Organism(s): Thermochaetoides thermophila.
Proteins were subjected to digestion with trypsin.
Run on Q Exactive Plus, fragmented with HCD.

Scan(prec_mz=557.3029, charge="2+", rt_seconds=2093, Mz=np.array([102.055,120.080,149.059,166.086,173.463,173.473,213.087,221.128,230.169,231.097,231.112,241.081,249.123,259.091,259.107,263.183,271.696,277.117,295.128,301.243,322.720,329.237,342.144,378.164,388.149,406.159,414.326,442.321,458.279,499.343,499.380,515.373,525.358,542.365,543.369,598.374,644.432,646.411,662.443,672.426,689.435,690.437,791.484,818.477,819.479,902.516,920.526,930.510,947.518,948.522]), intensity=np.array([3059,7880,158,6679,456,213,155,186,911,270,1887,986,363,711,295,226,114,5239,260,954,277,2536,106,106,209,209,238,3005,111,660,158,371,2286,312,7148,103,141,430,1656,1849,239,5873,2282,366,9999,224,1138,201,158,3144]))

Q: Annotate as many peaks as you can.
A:
166.09: y1+
295.13: y2+
329.24: b1+
442.32: b2+
543.37: b3+
690.44: b4+
819.48: b5+
948.52: b6+
277.12: y2-H2O+
406.16: y3-H2O+
525.36: b3-H2O+
672.43: b4-H2O+
930.51: b6-H2O+
301.24: a1+
414.33: a2+
515.37: a3+
662.44: a4+
791.48: a5+
920.53: a6+
221.13: int(TF-CO)
231.10: int(EE-CO)
231.11: int(TF-H2O)
241.08: int(EE-H2O)
249.12: int(TF)
259.09: int(EE)
378.16: int(TFE)
102.06: imm. E
120.08: imm. F
230.17: tag ion

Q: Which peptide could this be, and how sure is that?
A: [TMT6plex]-VLTFEEF - confident, 99%

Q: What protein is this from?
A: Uncharacterized protein (CTHT_0060070, G0SEX8, Chaetomium thermophilum), residues 62 to 68.